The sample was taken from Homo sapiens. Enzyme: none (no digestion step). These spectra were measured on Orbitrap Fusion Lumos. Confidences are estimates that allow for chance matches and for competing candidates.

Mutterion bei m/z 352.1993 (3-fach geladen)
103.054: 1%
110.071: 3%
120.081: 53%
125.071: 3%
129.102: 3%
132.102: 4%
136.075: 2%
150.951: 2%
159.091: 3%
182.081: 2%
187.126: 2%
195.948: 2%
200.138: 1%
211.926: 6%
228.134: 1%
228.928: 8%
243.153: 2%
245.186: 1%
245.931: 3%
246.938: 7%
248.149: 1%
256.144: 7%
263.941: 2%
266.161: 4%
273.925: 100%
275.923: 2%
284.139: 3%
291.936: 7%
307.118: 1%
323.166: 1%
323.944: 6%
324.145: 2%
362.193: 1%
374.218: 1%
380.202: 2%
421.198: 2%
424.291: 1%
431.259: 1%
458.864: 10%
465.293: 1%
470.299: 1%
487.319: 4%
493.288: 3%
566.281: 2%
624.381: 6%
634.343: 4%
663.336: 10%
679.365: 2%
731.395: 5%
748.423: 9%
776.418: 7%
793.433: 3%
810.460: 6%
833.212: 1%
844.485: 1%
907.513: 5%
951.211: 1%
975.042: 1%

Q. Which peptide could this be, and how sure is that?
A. FPWHKNLL
Est. probability: 99%

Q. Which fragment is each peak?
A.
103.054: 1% none
110.071: 3% immonium H
120.081: 53% immonium F
125.071: 3% none
129.102: 3% none
132.102: 4% y1
136.075: 2% none
150.951: 2% none
159.091: 3% immonium W
182.081: 2% none
187.126: 2% none
195.948: 2% none
200.138: 1% none
211.926: 6% none
228.134: 1% none
228.928: 8% none
243.153: 2% none
245.186: 1% y2
245.931: 3% none
246.938: 7% none
248.149: 1% none
256.144: 7% none
263.941: 2% none
266.161: 4% none
273.925: 100% none
275.923: 2% none
284.139: 3% none
291.936: 7% none
307.118: 1% none
323.166: 1% none
323.944: 6% none
324.145: 2% none
362.193: 1% none
374.218: 1% none
380.202: 2% internal-HKN
421.198: 2% internal-PWH
424.291: 1% none
431.259: 1% none
458.864: 10% none
465.293: 1% none
470.299: 1% y4-NH3
487.319: 4% y4
493.288: 3% internal-HKNL
566.281: 2% internal-WHKN
624.381: 6% y5
634.343: 4% none
663.336: 10% internal-PWHKN
679.365: 2% none
731.395: 5% none
748.423: 9% none
776.418: 7% internal-PWHKNL
793.433: 3% y6-NH3
810.460: 6% y6
833.212: 1% none
844.485: 1% none
907.513: 5% y7
951.211: 1% none
975.042: 1% none

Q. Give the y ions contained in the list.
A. y1, y2, y4, y5, y6 and y7.

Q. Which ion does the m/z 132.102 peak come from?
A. m/z 132.102 is due to y1, that is, the last residue (L), charge 1+.

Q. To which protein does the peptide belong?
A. Sterol regulatory element-binding protein cleavage-activating protein (SCAP, Q12770), residues 103 to 110.